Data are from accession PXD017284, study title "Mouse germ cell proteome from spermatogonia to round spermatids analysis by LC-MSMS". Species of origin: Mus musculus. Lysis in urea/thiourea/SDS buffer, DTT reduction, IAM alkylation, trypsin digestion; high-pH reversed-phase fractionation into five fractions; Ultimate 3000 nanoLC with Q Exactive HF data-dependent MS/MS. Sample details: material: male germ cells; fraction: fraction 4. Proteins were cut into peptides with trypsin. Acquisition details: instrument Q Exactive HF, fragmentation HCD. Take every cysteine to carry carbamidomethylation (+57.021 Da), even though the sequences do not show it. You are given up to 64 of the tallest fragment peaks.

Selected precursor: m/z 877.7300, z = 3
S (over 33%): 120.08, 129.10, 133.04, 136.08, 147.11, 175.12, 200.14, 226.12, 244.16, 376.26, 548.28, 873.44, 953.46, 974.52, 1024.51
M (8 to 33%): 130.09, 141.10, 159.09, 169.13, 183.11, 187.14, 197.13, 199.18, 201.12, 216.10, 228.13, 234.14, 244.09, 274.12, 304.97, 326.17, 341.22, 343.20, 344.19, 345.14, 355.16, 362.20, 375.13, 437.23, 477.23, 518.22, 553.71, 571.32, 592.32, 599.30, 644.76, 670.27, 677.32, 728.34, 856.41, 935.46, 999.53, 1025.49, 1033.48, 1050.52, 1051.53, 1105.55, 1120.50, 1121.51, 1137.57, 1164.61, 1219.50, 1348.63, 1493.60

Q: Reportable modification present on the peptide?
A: No reportable modification.

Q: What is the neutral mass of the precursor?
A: It is 2630.168 Da, since (m/z − 1.00728) × 3 gives that value.

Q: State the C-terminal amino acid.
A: That is lysine (K).

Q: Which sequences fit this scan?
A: NLLNHPWVMQDYSCPVEWQSK [90%]

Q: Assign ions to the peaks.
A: y7 = 873.44, imm Y = 136.08, b8 = 974.52, imm C(cam) = 133.04, a2 = 200.14, y4 = 548.28, y1-H2O = 129.10, y1 = 147.11, y5 = 677.32, int PVE = 326.17, y1-NH3 = 130.09, y9 = 1120.50, b11 = 1348.63, imm W = 159.09, y2 = 234.14, y8 = 1033.48, b5 = 592.32, b9 = 1105.55, int MQD = 375.13, y7(2+) = 437.23, b2 = 228.13, y3 = 362.20, y3-H2O = 344.19, y7-NH3 = 856.41, b3 = 341.22